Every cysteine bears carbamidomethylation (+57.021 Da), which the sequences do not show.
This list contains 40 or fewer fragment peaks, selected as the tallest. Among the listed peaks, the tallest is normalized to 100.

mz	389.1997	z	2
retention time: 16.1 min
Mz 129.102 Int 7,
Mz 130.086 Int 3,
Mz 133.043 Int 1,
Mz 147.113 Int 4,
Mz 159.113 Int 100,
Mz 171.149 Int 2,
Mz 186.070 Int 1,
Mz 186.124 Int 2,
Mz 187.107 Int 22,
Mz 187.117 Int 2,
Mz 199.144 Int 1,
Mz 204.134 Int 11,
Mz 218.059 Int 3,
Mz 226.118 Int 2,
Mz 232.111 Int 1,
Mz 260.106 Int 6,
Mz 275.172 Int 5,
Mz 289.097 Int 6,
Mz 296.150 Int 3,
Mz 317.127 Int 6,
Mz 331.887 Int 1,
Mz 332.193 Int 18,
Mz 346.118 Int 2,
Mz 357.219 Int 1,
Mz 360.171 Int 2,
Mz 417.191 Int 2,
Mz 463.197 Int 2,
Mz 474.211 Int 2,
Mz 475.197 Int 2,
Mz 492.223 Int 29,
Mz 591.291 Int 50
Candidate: SVVCGAGK [99%]
Modifications: only the fixed ones; Formula: C31H56N10O11S; Theoretical neutral mass: 776.3851 Da; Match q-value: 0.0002; Protein: Uncharacterized protein LOC113493551 isoform X1 (LOC113493551, A0A7E5VGK8); Organism: Trichoplusia ni; Precursor neutral mass: 776.385 Da; Residues whose order the peaks leave open: S1-V2
Fragment annotation: 129.102 = y1-H2O | 130.086 = y1-NH3 | 133.043 = imm. C(cam) | 147.113 = y1 | 159.113 = a2 | 171.149 = VV-CO internal | 186.124 = y2-H2O | 187.107 = b2 | 199.144 = VV internal | 204.134 = y2 | 218.059 = CG internal | 232.111 = VC-CO internal | 260.106 = VC internal | 275.172 = y3 | 289.097 = CGA internal | 296.150 = y6²⁺ | 317.127 = VCG internal | 332.193 = y4 | 346.118 = CGAG internal | 475.197 = y5-NH3 | 492.223 = y5 | 591.291 = y6

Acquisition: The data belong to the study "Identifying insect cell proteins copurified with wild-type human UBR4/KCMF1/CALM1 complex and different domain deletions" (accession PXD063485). The sample under study is from Trichoplusia ni. The sample: strain: High Five cells; material: purified recombinant human UBR4/KCMF1/CALM1 complex with copurified insect proteins; extract: HisTrap affinity and size-exclusion purification. Peptides were produced with trypsin as the protease. Tandem mass spectra were obtained on Orbitrap Exploris 480 by means of HCD fragmentation.